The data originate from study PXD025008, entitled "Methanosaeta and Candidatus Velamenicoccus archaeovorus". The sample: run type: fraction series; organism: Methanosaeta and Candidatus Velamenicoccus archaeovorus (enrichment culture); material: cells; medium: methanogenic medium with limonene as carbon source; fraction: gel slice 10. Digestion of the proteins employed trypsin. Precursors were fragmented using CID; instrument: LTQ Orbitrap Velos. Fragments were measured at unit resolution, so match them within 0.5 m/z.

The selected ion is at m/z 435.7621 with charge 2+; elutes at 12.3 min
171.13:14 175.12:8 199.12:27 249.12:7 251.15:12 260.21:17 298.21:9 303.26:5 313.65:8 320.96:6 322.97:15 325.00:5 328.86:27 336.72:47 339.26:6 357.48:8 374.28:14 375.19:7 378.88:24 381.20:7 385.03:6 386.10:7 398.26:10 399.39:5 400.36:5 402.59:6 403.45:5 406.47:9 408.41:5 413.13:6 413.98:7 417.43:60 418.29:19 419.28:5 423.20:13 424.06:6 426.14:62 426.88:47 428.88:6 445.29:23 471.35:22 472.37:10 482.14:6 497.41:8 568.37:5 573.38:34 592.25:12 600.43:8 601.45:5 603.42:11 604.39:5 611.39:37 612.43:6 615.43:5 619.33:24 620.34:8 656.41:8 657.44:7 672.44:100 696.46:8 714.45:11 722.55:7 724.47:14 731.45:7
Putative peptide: VVVQAAQR, secure, 99%
Formula: C37H67N13O11
Error: +1.5 ppm
Share of listed intensity explained: 37%
Neutral mass: 869.510 Da
Order not shown by the fragments: none
Labelled peaks:
672.44,y6+
426.88,p-H2O++
336.72,y6++
573.38,y5+
199.12,b2+
445.29,y4+
374.28,y3+
171.13,a2+
298.21,b3+
696.46,b7+
497.41,b5+
175.12,y1+
568.37,b6+
303.26,y2+